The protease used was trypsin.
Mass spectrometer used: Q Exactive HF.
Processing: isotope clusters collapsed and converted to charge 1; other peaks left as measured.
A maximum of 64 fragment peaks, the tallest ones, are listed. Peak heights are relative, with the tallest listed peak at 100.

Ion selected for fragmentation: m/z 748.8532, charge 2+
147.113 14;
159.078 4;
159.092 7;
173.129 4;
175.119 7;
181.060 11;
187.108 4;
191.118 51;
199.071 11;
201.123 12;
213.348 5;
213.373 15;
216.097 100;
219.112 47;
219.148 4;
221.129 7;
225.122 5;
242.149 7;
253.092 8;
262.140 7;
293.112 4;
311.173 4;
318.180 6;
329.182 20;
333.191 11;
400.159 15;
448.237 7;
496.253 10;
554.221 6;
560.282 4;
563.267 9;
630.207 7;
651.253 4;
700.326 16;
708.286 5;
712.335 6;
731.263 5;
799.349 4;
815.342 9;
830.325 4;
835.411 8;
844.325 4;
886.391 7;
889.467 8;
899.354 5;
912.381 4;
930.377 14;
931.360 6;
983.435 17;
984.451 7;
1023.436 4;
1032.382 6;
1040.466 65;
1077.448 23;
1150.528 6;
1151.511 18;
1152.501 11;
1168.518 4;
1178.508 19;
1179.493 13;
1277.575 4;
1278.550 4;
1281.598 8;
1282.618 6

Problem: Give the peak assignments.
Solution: 147.113: y1 +K, 333.191: y2 +W, 496.253: y3 +Y, 712.335: y5 +SE, 799.349: y6 +S, 886.391: y7 +S, 983.435: y8 +P, 1040.466: y9 +G, 1168.518: y10 +Q, 1281.598: y11 +L, 216.097: b2 +SQ, 329.182: b3 +L, 1023.436: y9-NH3, 1150.528: y10-H2O, 1151.511: y10-NH3, 199.071: b2-NH3, 311.173: b3-H2O, 242.149: internal-QL, 293.112: internal-EY, 159.092: imm W

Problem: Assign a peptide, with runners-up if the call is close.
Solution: SQLQGPSSSEYWK, near certain

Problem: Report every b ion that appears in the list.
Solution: b2 and b3.